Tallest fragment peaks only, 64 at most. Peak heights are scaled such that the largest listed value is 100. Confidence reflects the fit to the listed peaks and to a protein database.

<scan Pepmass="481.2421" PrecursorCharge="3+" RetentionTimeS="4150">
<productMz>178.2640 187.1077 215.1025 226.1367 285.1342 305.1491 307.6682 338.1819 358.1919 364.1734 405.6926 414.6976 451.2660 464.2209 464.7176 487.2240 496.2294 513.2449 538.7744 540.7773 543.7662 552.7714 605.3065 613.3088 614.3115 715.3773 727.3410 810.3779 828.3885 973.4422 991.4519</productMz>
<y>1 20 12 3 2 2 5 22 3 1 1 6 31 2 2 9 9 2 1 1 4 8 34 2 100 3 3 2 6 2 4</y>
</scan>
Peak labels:
- 338.1819: y2 +YR
- 451.2660: y3 +L
- 226.1367: y3++
- 727.3410: y5 +M[Oxidation]E
- 364.1734: y5++
- 715.3773: b7
- 358.1919: b7++
- 991.4519: b9 +M[Oxidation]E
- 496.2294: b9++
- 552.7714: b10++ +L
- 973.4422: b9-H2O
- 487.2240: b9-H2O++
- 543.7662: b10-H2O++
Likeliest peptide: EAALSRSM[Oxidation]ELYR
Reliability: fairly high
Next best: n/a
Theoretical neutral mass: 1440.7031 Da
Precursor error: +0.9 ppm
Explained intensity: 33%
Backbone bonds with an ion: 3 of 11
Taxon: Homo sapiens

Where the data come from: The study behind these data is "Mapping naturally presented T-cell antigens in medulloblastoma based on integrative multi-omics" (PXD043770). Sample: Homo sapiens. The spectra come from peptides that were not subjected to protease digestion. Spectra were acquired by CID fragmentation; the instrument was Orbitrap Fusion Lumos.